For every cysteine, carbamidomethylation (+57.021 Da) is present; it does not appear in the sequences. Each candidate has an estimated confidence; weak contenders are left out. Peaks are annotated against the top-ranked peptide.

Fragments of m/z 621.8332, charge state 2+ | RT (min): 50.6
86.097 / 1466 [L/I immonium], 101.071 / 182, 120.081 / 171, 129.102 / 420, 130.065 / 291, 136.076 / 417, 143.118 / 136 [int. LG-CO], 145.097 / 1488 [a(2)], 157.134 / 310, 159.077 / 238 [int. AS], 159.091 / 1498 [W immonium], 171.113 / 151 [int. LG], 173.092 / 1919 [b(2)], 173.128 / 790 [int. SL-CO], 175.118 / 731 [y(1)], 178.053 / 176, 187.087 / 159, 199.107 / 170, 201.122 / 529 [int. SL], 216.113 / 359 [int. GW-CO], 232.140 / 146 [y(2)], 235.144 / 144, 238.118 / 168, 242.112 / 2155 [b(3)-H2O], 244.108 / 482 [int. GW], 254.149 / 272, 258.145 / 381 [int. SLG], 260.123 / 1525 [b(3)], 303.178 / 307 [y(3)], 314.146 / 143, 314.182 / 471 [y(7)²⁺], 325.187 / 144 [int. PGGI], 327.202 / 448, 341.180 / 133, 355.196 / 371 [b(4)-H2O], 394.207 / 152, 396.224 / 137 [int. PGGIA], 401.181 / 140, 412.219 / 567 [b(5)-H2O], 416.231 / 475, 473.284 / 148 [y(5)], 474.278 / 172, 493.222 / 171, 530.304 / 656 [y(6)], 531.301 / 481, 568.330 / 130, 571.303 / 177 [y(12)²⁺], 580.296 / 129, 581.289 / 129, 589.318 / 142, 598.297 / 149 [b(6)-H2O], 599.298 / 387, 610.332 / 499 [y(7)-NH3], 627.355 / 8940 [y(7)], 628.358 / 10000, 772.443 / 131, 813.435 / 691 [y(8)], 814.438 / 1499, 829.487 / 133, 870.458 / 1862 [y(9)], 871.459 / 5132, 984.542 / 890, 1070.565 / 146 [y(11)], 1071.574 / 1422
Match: TASLGWPGGIAGR, 0.99
PTMs: none; Calculated mass: 1241.6517 Da; Precursor mass error: +0.1 ppm; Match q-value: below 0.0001; From protein: Transketolase (RAM_03325, A0A9R0NRC3); Precursor neutral mass: 1241.652 Da

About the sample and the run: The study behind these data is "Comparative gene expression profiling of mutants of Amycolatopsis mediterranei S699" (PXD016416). The specimen is from Amycolatopsis mediterranei S699. Sample conditions: material: cells. The peptides come from proteins digested with trypsin. MS/MS acquired on Q Exactive.